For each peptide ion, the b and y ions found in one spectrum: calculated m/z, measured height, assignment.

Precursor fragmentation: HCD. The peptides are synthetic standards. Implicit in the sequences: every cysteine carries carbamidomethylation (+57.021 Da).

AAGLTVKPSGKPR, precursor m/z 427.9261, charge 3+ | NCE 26
143.081 180 b2
200.103 100 b3
313.187 20 b4
321.190 50 y6^2+
385.238 110 y7^2+
434.772 70 y8^2+
457.288 10 y4
485.296 480 y9^2+
541.838 100 y10^2+
544.320 20 y5
570.348 999 y11^2+
605.867 190 y12^2+
641.373 370 y6
769.468 60 y7
868.536 10 y8

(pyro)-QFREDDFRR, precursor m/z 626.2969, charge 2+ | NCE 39
175.119 999 y1
259.108 70 b2
297.161 50 y4^2+
354.675 10 y5^2+
415.209 60 b3
419.196 20 y6^2+
478.288 80 y3
539.241 90 b8^2+
544.251 40 b4
593.315 50 y4
659.278 230 b5
774.305 490 b6
921.374 50 b7
1077.475 50 b8

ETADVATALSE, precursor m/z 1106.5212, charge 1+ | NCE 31
235.092 774 y2
302.135 974 b3
417.162 924 b4
516.230 949 b5
587.267 999 b6
688.315 674 b7
759.352 949 b8

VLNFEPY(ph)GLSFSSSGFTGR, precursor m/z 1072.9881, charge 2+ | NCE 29
175.119 30 y1
213.160 170 b2
232.140 60 y2
327.203 370 b3
333.188 80 y3
474.271 120 b4
480.257 30 y4
537.278 80 y5
603.314 150 b5
624.310 90 y6
711.342 80 y7
771.835 919 y14^2+
798.374 200 y8
909.890 30 y16^2+
943.396 10 b7
945.442 160 y9
1032.474 300 y10
1145.559 50 y11
1202.580 140 y12
1445.610 60 y13
1542.662 999 y14
1671.705 20 y15
1818.773 10 y16

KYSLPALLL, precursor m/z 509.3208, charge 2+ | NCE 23
132.102 180 y1
245.186 250 y2
330.689 10 b6^2+
387.231 140 b7^2+
443.773 90 b8^2+
492.282 60 b4
526.360 60 y5
660.372 200 b6
773.456 999 b7
886.540 350 b8

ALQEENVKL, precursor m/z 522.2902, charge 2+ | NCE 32
132.102 240 y1
185.128 559 b2
260.197 999 y2
313.187 130 b3
359.265 140 y3
430.230 120 y7^2+
473.308 190 y4
486.772 60 y8^2+
602.351 320 y5
731.393 659 y6
784.384 30 b7
859.452 849 y7
972.536 40 y8

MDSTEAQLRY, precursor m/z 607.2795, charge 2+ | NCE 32
182.081 110 y1
247.075 619 b2
334.107 140 b3
338.182 190 y2
451.266 220 y3
564.197 10 b5
579.325 380 y4
650.362 959 y5
779.405 759 y6
880.452 460 y7
967.484 999 y8
1082.511 639 y9

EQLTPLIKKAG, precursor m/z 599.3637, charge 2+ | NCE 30
147.076 140 y2
258.108 549 b2
275.171 150 y3
363.747 180 y7^2+
371.193 190 b3
403.266 250 y4
414.271 100 y8^2+
470.813 30 y9^2+
472.240 110 b4
516.350 100 y5
526.329 70 b9^2+
534.842 50 y10^2+
561.848 80 b10^2+
629.434 30 y6
726.487 999 y7
795.461 30 b7
827.535 380 y8
940.619 280 y9

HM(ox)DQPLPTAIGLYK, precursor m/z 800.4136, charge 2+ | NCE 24
285.102 666 b2
310.176 333 y2
400.129 333 b3
480.282 333 y4
528.187 666 b4
731.884 333 y13^2+
738.324 333 b6
862.503 666 y8
1072.640 999 y10
1315.726 666 y12

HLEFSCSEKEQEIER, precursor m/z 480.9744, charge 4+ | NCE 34
175.119 999 y1
251.150 609 b2
304.162 280 y2
380.193 589 b3
417.246 330 y3
466.246 280 y7^2+
527.261 430 b4
530.767 90 y8^2+
546.288 230 y4
574.283 360 y9^2+
614.293 110 b5
654.298 210 y10^2+
674.347 310 y5
803.389 450 y6
931.484 150 y7
990.399 40 b8

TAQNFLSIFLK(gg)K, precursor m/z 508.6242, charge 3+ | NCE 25
147.113 60 y1
173.092 110 b2
301.151 50 b3
325.205 200 y4^2+
381.747 90 y5^2+
389.251 210 y2
415.194 60 b4
425.263 70 y6^2+
502.335 420 y3
555.340 40 y8^2+
562.262 230 b5
612.361 60 y9^2+
649.403 999 y4
675.346 70 b6
676.390 140 y10^2+
711.909 50 y11^2+
762.378 80 b7
849.519 460 y6
875.462 80 b8
962.603 40 y7

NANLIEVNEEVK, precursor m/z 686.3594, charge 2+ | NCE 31
147.113 80 y1
186.087 629 b2
246.181 80 y2
300.130 450 b3
375.224 60 y3
413.214 370 b4
480.256 20 y8^2+
504.266 70 y4
526.298 40 b5
618.309 220 y5
629.338 10 y11^2+
655.341 20 b6
717.378 310 y6
846.420 999 y7
959.504 879 y8
1072.589 290 y9
1186.631 220 y10